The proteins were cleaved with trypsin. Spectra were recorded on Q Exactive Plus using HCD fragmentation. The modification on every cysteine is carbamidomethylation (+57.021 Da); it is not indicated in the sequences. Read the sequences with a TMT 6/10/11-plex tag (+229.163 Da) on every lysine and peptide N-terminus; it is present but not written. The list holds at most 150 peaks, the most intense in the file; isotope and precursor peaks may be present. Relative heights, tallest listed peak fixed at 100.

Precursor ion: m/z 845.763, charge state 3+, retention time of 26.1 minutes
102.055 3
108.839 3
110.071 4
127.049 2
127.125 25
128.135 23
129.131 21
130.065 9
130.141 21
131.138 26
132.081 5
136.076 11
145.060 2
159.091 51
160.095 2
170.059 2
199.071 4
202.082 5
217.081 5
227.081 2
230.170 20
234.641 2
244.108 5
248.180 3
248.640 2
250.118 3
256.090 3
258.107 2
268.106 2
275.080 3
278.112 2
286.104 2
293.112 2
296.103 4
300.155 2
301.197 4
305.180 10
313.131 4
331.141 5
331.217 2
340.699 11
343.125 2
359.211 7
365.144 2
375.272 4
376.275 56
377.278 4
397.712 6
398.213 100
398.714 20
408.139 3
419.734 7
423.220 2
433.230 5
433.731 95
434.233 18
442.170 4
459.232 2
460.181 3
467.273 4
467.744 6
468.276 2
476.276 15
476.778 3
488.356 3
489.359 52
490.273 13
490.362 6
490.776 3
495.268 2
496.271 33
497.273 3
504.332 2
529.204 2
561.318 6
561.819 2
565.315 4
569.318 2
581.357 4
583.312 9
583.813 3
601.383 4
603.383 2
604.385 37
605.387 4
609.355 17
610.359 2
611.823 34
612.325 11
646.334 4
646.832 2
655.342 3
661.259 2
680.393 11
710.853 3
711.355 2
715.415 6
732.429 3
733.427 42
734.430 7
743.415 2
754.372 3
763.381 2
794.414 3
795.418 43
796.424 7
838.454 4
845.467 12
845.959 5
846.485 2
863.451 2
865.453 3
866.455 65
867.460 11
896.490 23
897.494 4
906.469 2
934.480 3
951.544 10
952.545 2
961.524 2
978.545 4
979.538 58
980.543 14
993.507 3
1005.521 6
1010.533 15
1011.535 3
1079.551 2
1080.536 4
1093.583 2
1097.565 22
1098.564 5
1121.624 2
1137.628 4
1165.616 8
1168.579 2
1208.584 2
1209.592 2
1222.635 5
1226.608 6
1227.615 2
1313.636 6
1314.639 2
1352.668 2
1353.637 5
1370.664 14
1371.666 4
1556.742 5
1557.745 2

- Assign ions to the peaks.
  376.275 [y1], 489.359 [y2], 604.385 [y3], 733.427 [y4], 896.490 [y5], 1010.533 [y6], 1097.565 [y7], 1226.608 [y8], 1313.636 [y9], 1370.664 [y10], 1556.742 [y11], 359.211 [b1], 496.271 [b2], 248.640 [b2++], 609.355 [b3], 305.180 [b3++], 680.393 [b4], 340.699 [b4++], 795.418 [b5], 398.213 [b5++], 866.455 [b6], 433.731 [b6++], 979.538 [b7], 490.273 [b7++], 1165.616 [b8], 583.312 [b8++], 1222.635 [b9], 611.823 [b9++], 655.342 [b10++], 763.381 [b12++], 715.415 [y4-H2O], 993.507 [y6-NH3], 1079.551 [y7-H2O], 1080.536 [y7-NH3], 1353.637 [y10-NH3], 961.524 [b7-H2O], 646.334 [b10-H2O++], 710.853 [b11-H2O++], 754.372 [b12-H2O++], 331.217 [a1], 581.357 [a3], 951.544 [a7], 1137.628 [a8], 127.049 [internal-GS-H2O], 145.060 [internal-GS], 199.071 [internal-SE-H2O], 202.082 [internal-SN], 217.081 [internal-SE], 244.108 [internal-WG], 250.118 [internal-NY-CO], 258.107 [internal-ADA], 278.112 [internal-NY], 293.112 [internal-YE], 300.155 [internal-IAD], 313.131 [internal-WGS-H2O], 331.141 [internal-WGS], 365.144 [internal-SNY], 408.139 [internal-YED], 460.181 [internal-WGSE], 102.055 [imm(E)], 110.071 [imm(H)], 136.076 [imm(Y)], 159.091 [imm(W)], 230.170 [whole tag], 127.125 [tag reporter], 128.135 [tag reporter], 129.131 [tag reporter], 130.141 [tag reporter], 131.138 [tag reporter], 160.095 [imm(W) iso1], 377.278 [y1 iso1], 398.714 [b5++ iso1], 434.233 [b6++ iso1], 490.362 [y2 iso1], 490.776 [b7++ iso1], 497.273 [b2 iso1], 583.813 [b8++ iso1], 605.387 [y3 iso1], 610.359 [b3 iso1], 612.325 [b9++ iso1], 646.832 [b10-H2O++ iso1], 711.355 [b11-H2O++ iso1], 734.430 [y4 iso1], 796.424 [b5 iso1], 867.460 [b6 iso1], 897.494 [y5 iso1], 952.545 [a7 iso1], 980.543 [b7 iso1], 1011.535 [y6 iso1], 1098.564 [y7 iso1], 1227.615 [y8 iso1], 1314.639 [y9 iso1], 1371.666 [y10 iso1], 1557.745 [y11 iso1]

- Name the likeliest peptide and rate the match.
  1) EHIADAIWGSESNYEDIK, high, 99%

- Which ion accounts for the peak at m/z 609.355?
  That peak, m/z 609.355, is b3: the first 3 residues (EHI), charge 1+.

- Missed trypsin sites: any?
  None were missed.

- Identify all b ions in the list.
  b1, b2, b3, b4, b5, b6, b7, b8, b9, b10 and b12.

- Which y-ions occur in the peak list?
  y1, y2, y3, y4, y5, y6, y7, y8, y9, y10 and y11.